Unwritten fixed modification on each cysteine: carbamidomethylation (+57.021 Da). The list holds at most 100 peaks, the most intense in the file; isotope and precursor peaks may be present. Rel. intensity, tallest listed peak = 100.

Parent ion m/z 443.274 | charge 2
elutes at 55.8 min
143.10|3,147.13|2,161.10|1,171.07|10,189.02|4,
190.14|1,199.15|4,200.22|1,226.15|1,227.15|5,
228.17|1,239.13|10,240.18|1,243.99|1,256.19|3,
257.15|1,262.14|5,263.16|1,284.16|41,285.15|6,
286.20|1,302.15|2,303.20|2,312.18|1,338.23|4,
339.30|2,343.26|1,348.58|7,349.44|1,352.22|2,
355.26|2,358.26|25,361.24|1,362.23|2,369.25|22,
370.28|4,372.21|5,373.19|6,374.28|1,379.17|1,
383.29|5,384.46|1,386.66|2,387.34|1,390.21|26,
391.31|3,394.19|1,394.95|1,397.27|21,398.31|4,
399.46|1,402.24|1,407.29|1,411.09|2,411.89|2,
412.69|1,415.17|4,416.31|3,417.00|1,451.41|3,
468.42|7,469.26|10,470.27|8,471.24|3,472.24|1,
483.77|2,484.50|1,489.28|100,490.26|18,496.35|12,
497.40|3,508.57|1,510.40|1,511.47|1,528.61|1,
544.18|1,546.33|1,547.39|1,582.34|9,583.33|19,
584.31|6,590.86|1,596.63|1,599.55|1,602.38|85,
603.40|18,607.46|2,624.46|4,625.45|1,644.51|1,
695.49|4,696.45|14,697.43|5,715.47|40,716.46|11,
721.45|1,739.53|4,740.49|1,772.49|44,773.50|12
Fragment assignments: 262.14 = y2+, 390.21 = y3+, 489.28 = y4+, 602.38 = y5+, 715.47 = y6+, 358.26 = y6++, 772.49 = y7+, 171.07 = b2+, 284.16 = b3+, 397.27 = b4+, 496.35 = b5+, 624.46 = b6+, 739.53 = b7+, 372.21 = y3-H2O+, 373.19 = y3-NH3+, 143.10 = a2+, 256.19 = a3+, 369.25 = a4+, 374.28 = y3-NH3+ isotope, 391.31 = y3+ isotope, 398.31 = b4+ isotope, 490.26 = y4+ isotope, 497.40 = b5+ isotope, 603.40 = y5+ isotope, 625.45 = b6+ isotope, 716.46 = y6+ isotope, 740.49 = b7+ isotope, 773.50 = y7+ isotope
ID: LGLLVQDK, confident, 99%
PTMs: none; Elemental formula: C40H72N10O12; Monoisotopic mass: 884.5331 Da; Explained intensity: 72%; Backbone bonds with an ion: 7 of 7; Organism: Mesomycoplasma hyopneumoniae; Order not shown by the fragments: none

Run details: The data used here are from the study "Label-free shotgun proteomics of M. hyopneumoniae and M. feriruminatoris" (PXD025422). Species listed for the study: Mesomycoplasma hyopneumoniae 232 and Mycoplasma feriruminatoris. Washed cell pellets lysed in urea or SDS (FASP) buffer, reduced, alkylated, digested with Lys-C then trypsin, C18 desalted; nanoLC C18 120 min gradient on LTQ-Orbitrap Velos Pro, positive DDA top-20 CID. The sample: strain: 232; material: cells; medium: Hayflick medium without glucose with 0.5% sodium pyruvate; time: 48 h growth. The digest was prepared with trypsin. Spectra were recorded on LTQ Orbitrap Velos using CID fragmentation. Fragment masses are of low resolution, good to about 0.5 m/z.